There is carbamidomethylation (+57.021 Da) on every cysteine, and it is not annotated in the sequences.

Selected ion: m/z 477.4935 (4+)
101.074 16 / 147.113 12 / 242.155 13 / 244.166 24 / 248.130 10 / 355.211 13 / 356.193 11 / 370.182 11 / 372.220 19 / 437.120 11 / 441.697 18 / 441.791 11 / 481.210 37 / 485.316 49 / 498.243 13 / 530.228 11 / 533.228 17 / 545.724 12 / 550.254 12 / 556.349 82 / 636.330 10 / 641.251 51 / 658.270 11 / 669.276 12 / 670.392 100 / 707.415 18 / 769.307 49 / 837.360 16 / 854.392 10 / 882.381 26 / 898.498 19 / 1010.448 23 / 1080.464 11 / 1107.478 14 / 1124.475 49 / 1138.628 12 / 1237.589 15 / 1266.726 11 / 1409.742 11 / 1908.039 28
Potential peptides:
1) HQSQCQLQNLNALQPK - 0.99
Mods: only the fixed ones
Molecular formula: C79H131N27O26S
Monoisotopic mass: 1905.9479 Da
Mass error: -1.6 ppm
Share of listed intensity explained: 68%
Bond coverage: 12 of 15
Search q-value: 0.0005
Stretches of unproven order: H1-Q4
Ions assigned:
101.074 16 "?" / 147.113 12 "y1" / 242.155 13 "?" / 244.166 24 "y2" / 248.130 10 "?" / 355.211 13 "?" / 356.193 11 "int LQN" / 370.182 11 "?" / 372.220 19 "y3" / 437.120 11 "?" / 441.697 18 "b7++" / 441.791 11 "?" / 481.210 37 "b4" / 485.316 49 "y4" / 498.243 13 "?" / 530.228 11 "?" / 533.228 17 "?" / 545.724 12 "?" / 550.254 12 "?" / 556.349 82 "y5" / 636.330 10 "?" / 641.251 51 "b5" / 658.270 11 "?" / 669.276 12 "?" / 670.392 100 "y6" / 707.415 18 "?" / 769.307 49 "b6" / 837.360 16 "?" / 854.392 10 "a7" / 882.381 26 "b7" / 898.498 19 "?" / 1010.448 23 "b8" / 1080.464 11 "?" / 1107.478 14 "b9-NH3" / 1124.475 49 "b9" / 1138.628 12 "?" / 1237.589 15 "b10" / 1266.726 11 "y11" / 1409.742 11 "y12-NH3" / 1908.039 28 "?"

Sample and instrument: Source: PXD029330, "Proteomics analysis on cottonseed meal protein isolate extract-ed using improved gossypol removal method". Organism of origin: Gossypium hirsutum. Sample conditions: material: cottonseed meal protein isolate; treatment: gossypol removal (phosphoric acid in ethanol). Proteins were subjected to digestion with trypsin. For these measurements the instrument was TripleTOF 6600.